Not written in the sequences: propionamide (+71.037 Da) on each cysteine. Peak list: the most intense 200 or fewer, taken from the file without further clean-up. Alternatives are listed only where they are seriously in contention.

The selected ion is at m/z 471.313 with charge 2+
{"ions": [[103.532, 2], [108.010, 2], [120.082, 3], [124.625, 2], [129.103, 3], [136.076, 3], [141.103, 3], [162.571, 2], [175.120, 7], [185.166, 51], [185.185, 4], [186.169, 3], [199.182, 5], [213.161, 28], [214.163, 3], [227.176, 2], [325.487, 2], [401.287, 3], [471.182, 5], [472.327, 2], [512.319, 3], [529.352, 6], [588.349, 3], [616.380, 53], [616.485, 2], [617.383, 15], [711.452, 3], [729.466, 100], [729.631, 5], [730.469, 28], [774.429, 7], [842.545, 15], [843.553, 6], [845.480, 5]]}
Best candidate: VLLSQLIR
Confidence: 99%
Modified residues: none
Elemental formula: C43H80N12O11
Calculated mass: 940.6070 Da
Intensity explained: 86%
Bond coverage: 6 of 7
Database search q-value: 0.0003
Neutral mass: 940.611 Da
Matched peaks:
175.120: y1
401.287: y3
529.352: y4
616.380: y5
729.466: y6
842.545: y7
213.161: b2
512.319: y4-NH3
711.452: y6-H2O
185.166: a2
199.182: int. LL-CO
227.176: int. LL
186.169: a2 M+1
214.163: b2 M+1
617.383: y5 M+1
730.469: y6 M+1
843.553: y7 M+1

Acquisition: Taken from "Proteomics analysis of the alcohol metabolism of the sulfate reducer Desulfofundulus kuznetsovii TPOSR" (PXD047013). Organism: Desulfofundulus sp. TPOSR. Recorded for this sample: strain: TPOSR (DSM 110707); genome: GCF_011393055.1; material: cells; treatment: lactate (20 mM) as electron donor; time: mid-exponential phase. Proteins were proteolysed with trypsin. Acquired on Orbitrap Exploris 480 with HCD.